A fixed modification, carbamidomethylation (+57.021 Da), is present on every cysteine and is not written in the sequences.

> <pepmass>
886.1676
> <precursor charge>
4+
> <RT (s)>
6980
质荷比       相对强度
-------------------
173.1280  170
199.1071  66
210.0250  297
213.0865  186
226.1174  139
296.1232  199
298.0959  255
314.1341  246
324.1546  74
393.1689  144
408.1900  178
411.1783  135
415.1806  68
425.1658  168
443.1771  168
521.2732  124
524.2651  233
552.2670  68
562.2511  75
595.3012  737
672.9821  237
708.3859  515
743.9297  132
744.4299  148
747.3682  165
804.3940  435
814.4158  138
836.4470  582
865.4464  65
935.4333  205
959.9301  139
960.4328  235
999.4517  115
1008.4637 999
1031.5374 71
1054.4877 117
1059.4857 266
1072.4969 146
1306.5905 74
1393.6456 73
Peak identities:
* 199.1071 = int. TP
* 213.0865 = int. PD
* 226.1174 = int. QP
* 296.1232 = int. PDT-H2O
* 298.0959 = b2
* 314.1341 = int. PDT
* 324.1546 = int. PPE
* 393.1689 = b3-H2O
* 408.1900 = y3
* 411.1783 = b3
* 443.1771 = int. PDTE
* 521.2732 = y4
* 524.2651 = b4
* 552.2670 = int. PPELD
* 595.3012 = b5
* 708.3859 = b6
* 747.3682 = y6
* 804.3940 = y7
* 836.4470 = b7
* 935.4333 = y8
* 959.9301 = y17++
* 960.4328 = y17++ M+1
* 999.4517 = y18-H2O++
* 1008.4637 = y18++
* 1054.4877 = y9-H2O
* 1072.4969 = y9
* 1306.5905 = y11
* 1393.6456 = y12
Top candidate: HCILAIQPDTEFTPPELDASSFHMGPELCTK
Assignment confidence: very strong
Mass error: +1.4 ppm | Share of listed intensity explained: 79% | Backbone bonds with an ion: 16 of 30 | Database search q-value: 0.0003 | Measured neutral mass: 3540.641 Da

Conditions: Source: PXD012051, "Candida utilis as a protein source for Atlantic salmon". The sample was prepared from Salmo salar. Recorded for this sample: material: blood plasma. Digestion was done with trypsin. For these measurements the instrument was Q Exactive.